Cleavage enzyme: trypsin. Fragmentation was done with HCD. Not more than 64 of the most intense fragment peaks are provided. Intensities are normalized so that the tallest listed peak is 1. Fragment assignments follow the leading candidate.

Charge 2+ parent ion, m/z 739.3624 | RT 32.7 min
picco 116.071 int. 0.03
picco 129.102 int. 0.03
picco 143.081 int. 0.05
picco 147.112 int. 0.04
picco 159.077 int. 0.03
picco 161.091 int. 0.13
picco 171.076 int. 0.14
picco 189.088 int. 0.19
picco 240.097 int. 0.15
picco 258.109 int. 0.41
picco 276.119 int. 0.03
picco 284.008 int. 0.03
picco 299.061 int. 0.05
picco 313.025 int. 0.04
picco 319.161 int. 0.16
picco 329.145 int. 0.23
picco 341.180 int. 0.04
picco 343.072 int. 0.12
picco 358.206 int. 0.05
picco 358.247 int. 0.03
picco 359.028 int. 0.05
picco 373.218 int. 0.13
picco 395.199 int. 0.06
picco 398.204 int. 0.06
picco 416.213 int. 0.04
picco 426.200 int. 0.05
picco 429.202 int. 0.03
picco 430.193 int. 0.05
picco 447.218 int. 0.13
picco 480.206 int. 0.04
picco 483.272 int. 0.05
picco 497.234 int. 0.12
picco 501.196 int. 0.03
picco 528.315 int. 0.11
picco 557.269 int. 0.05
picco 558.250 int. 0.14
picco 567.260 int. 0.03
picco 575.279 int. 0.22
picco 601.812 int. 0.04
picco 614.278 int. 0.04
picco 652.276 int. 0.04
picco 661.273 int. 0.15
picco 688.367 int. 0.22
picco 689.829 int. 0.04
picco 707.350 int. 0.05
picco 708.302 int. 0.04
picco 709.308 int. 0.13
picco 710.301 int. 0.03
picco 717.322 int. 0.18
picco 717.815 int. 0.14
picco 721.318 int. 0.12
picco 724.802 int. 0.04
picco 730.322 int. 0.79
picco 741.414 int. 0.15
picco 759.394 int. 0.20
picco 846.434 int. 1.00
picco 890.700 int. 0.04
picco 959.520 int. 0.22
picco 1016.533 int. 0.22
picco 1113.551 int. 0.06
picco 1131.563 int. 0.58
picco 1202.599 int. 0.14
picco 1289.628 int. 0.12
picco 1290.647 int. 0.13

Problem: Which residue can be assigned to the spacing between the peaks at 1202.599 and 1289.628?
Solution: For a gap of 87.029, the match is serine (S), with residue mass 87.032.

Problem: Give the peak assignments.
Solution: 147.11 [y1 +K], 319.16 [y3 +GD], 447.22 [y4 +Q], 575.28 [y5 +Q], 688.37 [y6 +I], 759.39 [y7 +A], 846.43 [y8 +S], 959.52 [y9 +I], 1016.53 [y10 +G], 1131.56 [y11 +N(+0.98)], 1202.60 [y12 +A], 601.81 [y12++], 1289.63 [y13 +S], 189.09 [b2 +ST], 276.12 [b3 +S], 129.10 [y1-H2O], 429.20 [y4-H2O], 430.19 [y4-NH3], 557.27 [y5-H2O], 558.25 [y5-NH3], 1113.55 [y11-H2O], 171.08 [b2-H2O], 258.11 [b3-H2O], 329.15 [b4-H2O], 501.20 [b6-H2O], 614.28 [b7-H2O], 161.09 [a2], 159.08 [int(SA)]

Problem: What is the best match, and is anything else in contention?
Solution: {"STSAN(+0.98)GISAIQQGDK": "very strong, 99%"}

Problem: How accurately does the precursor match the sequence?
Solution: That is an error of +3.1 ppm, since the calculated m/z is 739.3601.